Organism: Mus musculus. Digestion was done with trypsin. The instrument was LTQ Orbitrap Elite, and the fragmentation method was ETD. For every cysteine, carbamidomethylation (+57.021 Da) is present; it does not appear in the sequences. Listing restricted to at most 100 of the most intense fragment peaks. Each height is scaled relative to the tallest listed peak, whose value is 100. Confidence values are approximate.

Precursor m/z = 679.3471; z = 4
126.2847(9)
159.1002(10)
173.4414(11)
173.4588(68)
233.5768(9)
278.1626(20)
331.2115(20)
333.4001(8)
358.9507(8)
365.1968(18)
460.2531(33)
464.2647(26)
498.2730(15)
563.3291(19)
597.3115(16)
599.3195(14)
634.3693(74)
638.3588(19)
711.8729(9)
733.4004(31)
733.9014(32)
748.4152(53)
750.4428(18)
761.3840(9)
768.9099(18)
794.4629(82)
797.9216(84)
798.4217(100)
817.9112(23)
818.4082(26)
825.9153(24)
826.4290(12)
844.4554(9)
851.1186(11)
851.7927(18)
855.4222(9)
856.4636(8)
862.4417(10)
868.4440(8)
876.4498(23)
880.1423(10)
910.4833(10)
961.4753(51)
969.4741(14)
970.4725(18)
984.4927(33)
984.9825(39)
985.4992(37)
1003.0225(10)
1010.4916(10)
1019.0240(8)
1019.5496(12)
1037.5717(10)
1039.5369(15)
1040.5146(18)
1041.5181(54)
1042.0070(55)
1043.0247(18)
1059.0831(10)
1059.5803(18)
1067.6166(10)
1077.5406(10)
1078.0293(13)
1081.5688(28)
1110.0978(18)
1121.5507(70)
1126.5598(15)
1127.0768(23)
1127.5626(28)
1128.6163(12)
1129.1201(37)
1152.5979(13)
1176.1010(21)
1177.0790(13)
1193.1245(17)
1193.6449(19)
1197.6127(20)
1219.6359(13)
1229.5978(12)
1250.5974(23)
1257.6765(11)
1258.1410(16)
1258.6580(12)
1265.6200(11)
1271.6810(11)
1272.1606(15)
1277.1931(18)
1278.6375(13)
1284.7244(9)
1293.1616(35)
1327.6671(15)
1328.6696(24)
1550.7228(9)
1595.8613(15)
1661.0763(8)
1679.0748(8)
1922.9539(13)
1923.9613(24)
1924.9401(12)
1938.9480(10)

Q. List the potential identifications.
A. NAQPPIRDATDLRENMQNAVVSFK (confidence 0.99)

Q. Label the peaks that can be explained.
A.
278.16 → z2
365.20 → z3
464.26 → z4
563.33 → z5
634.37 → z6
638.36 → c6
733.40 → c13²⁺
733.90 → c13²⁺ M+1
748.42 → z7
794.46 → c7
797.92 → c14²⁺
798.42 → c14²⁺ M+1
817.91 → z14²⁺
818.41 → z14²⁺ M+1
862.44 → c23³⁺
868.44 → z15²⁺
961.48 → z17²⁺
984.49 → c17²⁺
1041.52 → c18²⁺
1081.57 → c10
1121.55 → z10
1126.56 → c20²⁺
1176.10 → c21²⁺
1193.12 → z21²⁺
1219.64 → c22²⁺
1250.60 → z11
1293.16 → c23²⁺

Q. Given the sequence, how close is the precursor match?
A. The calculated m/z is 679.3474, so the error is -0.5 ppm.

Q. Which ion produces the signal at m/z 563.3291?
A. m/z 563.3291 is labelled z5, which refers to the last 5 residues (VVSFK), charge 1+.

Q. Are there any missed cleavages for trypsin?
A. 2 in total, after R7 and R13.